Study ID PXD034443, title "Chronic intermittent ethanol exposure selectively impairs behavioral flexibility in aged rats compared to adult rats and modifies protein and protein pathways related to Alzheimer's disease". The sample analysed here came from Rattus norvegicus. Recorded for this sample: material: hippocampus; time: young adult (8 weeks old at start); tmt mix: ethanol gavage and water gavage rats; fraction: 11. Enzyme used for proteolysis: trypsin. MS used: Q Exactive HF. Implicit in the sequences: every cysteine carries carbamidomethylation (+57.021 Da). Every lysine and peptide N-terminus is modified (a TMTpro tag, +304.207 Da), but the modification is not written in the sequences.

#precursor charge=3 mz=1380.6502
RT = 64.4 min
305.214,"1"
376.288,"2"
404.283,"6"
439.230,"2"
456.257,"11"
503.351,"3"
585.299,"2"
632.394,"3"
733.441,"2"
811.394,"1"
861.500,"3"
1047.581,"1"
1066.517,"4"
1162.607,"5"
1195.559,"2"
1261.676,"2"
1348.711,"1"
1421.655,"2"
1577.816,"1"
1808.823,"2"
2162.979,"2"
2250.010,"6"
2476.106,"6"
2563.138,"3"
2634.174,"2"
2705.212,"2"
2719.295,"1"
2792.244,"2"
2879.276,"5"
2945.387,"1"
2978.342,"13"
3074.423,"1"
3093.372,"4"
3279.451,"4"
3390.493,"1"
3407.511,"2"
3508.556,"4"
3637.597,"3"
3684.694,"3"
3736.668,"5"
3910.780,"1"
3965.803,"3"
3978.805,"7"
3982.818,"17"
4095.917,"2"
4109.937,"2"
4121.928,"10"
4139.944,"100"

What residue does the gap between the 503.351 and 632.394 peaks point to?
The gap amounts to 129.043; the matching residue is glutamate (E) at residue mass 129.043.

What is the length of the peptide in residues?
35 residues.

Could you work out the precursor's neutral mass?
Multiplying (m/z − 1.00728) by 3 gives a neutral mass of 4138.929 Da.

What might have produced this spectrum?
VVETQWDVSSAASPESPQECARPEEPASPEEPPSR, 0.99

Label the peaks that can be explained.
* 305.214 = whole tag
* 376.288 = a1
* 404.283 = b1
* 439.230 = y4-NH3
* 456.257 = y4
* 503.351 = b2
* 585.299 = y5
* 632.394 = b3
* 733.441 = b4
* 811.394 = y7
* 861.500 = b5
* 1047.581 = b6
* 1066.517 = y10
* 1162.607 = b7
* 1195.559 = y11
* 1261.676 = b8
* 1348.711 = b9
* 1421.655 = y13
* 1577.816 = b12
* 1808.823 = y16
* 2162.979 = y19
* 2250.010 = y20
* 2476.106 = y22
* 2563.138 = y23
* 2634.174 = y24
* 2705.212 = y25
* 2719.295 = b22
* 2792.244 = y26
* 2879.276 = y27
* 2945.387 = b24
* 2978.342 = y28
* 3074.423 = b25
* 3093.372 = y29
* 3279.451 = y30
* 3390.493 = y31-NH3
* 3407.511 = y31
* 3508.556 = y32
* 3637.597 = y33
* 3684.694 = b31
* 3736.668 = y34
* 3965.803 = b34
* 4139.944 = prec

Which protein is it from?
Kelch repeat and BTB domain containing 11 (Kbtbd11, D4A5J1), residues 80 to 114.

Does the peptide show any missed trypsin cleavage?
There are none.